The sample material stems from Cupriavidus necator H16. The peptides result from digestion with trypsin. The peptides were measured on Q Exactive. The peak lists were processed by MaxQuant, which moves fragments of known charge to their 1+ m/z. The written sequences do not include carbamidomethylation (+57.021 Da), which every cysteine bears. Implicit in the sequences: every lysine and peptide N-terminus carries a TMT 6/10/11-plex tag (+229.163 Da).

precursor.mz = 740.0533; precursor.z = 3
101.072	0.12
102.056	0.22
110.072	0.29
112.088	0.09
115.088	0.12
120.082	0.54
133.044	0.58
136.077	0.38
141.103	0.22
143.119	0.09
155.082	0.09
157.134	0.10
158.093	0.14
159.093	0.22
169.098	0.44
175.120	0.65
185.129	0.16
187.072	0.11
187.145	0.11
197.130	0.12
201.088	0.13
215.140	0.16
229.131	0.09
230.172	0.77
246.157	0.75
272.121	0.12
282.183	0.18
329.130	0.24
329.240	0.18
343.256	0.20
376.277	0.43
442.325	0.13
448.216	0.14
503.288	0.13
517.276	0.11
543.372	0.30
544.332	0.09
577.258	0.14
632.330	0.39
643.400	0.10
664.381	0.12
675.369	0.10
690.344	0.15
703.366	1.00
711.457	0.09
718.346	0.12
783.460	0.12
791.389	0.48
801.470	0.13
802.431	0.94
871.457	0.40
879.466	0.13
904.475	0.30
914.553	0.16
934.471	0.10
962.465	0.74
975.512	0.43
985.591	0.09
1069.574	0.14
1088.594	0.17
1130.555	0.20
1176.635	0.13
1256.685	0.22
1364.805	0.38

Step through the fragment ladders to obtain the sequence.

For precursor m/z 740.0533 and charge 3+: neutral mass 2217.138 Da.

y series, read from the C-terminus, beginning at water plus a proton (19.018):
y1 175.120: +156.102 = R
y2 246.157: +71.037 = A
y4 448.216: +202.059 = a gap that could be A + M, or D + S
y5 577.258: +129.042 = E
y6 690.344: +113.086 = L/I
y7 791.389: +101.045 = T
y8 904.475: +113.086 = L/I
y9 975.512: +71.037 = A
y10 1088.594: +113.082 = L/I
y12 1256.685: +168.091 = a gap that could be A + P
What is left from the last y ion to MH+: 961.46 = a gap that this step does not resolve

The b ions, taken from the N-terminus, build up from a proton (1.007):
b1 343.256: +342.249 = L/I with the terminal +229.16
b2 503.288: +160.032 = C(+57.02)
b3 632.330: +129.042 = E
b4 703.366: +71.036 = A
b5 802.431: +99.065 = V
b6 962.465: +160.034 = C(+57.02)
b8 1130.555: +168.090 = a gap that could be A + P

Partial sequence: LCEAVC[168.090]LALTLE[202.059]AR. L is written for L/I.

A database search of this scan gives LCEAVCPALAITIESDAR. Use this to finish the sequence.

168.090 Da is PA, whose residues add up to 168.090.
202.059 Da is SD, whose residues add up to 202.059.
Total: 2217.134 Da calculated, 2217.138 Da from the precursor.

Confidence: high
Peak identities:
  703.366 b4+
  802.431 b5+
  230.172 cleaved tag
  246.157 y2+
  962.465 b6+
  175.120 y1+
  133.044 imm C(cam)
  791.389 y7+
  169.098 int PA
  975.512 y9+
  632.330 b3+
  904.475 y8+
  329.130 int CPA
  102.056 imm E
  141.103 int PA-CO
  1256.685 y12+
  343.256 b1+
  1130.555 b8+
  282.183 int PAL
  1088.594 y10+
  185.129 int AL
  215.140 int IT
  690.344 y6+
  158.093 y1-NH3+
  448.216 y4+
  577.258 y5+
  201.088 int EA
  503.288 b2+
  197.130 int IT-H2O
  187.072 int DA
  187.145 int IT-CO
  934.471 a6+
  675.369 a4+
  157.134 int AL-CO
  112.088 imm R-NH3
  229.131 y2-NH3+